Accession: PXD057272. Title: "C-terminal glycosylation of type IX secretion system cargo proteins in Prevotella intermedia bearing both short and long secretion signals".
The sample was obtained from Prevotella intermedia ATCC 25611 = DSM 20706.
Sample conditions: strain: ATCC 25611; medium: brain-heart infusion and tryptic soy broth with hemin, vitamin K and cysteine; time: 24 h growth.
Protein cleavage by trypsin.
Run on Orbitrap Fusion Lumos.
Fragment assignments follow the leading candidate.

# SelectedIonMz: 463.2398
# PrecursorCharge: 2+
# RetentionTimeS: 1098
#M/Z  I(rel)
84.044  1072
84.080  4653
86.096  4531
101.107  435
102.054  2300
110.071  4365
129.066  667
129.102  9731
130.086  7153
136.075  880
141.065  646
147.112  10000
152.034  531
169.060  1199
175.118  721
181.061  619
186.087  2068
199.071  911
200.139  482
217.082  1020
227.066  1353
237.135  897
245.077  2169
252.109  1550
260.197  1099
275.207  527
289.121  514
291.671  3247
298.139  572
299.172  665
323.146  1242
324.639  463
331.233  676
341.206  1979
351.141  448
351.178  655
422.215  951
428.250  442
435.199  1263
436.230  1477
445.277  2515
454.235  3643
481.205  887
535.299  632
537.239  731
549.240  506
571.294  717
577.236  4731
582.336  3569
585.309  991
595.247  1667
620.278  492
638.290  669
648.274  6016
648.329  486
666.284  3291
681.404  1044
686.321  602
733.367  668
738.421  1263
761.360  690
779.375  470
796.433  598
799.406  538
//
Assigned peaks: 147.112 y1; 260.197 y2; 331.233 y3; 445.277 y4; 582.336 y5; 291.671 y5^2; 681.404 y6; 341.206 y6^2; 796.433 y7; 245.077 b2; 481.205 b4; 595.247 b5; 666.284 b6; 779.375 b7; 129.102 y1-H2O; 130.086 y1-NH3; 428.250 y4-NH3; 227.066 b2-H2O; 577.236 b5-H2O; 289.121 b5-H2O^2; 648.274 b6-H2O; 324.639 b6-H2O^2; 761.360 b7-H2O; 102.054 a1; 217.082 a2; 638.290 a6; 454.235 parent-H2O^2; 186.087 int(NA); 237.135 int(VH); 252.109 int(HN); 299.172 int(NAI); 323.146 int(HNA); 351.178 int(VHN); 422.215 int(VHNA); 436.230 int(HNAI); 84.044 E-H2O immonium; 84.080 K-NH3 immonium; 86.096 L/I immonium; 101.107 K immonium; 110.071 H immonium
Candidate: EDVHNAIK (prob. 99%)
Theoretical neutral mass: 924.4665 Da | Bond coverage: 7 of 7 | Precursor neutral mass: 924.465 Da | Stretches of unproven order: none